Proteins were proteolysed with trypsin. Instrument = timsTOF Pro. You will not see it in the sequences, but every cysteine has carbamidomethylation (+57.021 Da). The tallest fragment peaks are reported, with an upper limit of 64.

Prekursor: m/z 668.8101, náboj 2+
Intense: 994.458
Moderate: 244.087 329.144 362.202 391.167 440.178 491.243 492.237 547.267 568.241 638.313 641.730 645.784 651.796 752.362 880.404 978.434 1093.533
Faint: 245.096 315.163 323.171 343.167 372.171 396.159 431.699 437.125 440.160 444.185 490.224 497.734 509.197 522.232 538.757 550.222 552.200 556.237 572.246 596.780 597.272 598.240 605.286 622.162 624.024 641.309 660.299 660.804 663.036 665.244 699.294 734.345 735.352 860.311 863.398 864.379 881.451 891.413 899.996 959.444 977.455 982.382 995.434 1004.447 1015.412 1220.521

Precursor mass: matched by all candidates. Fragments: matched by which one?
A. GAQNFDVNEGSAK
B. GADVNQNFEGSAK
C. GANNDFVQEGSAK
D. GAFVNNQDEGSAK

The answer is B, GADVNQNFEGSAK. Matches among the b and y ions: 3 for A, 11 for B, 2 for C and 3 for D.

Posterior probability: 99%
Assigned peaks:
329.14	internal DVN
343.17	b4
362.20	y4
431.70	y8-H2O^2
440.18	b5-NH3
491.24	y5
497.73	y9^2
538.76	y10-NH3^2
547.27	y10^2
568.24	b6-NH3
638.31	y6
660.30	precursor-NH3^2
660.80	precursor-NH3^2 M+1
699.29	b7
734.35	y7-H2O
752.36	y7
863.40	y8-NH3
880.40	y8
994.46	y9
1015.41	b10-NH3
1093.53	y10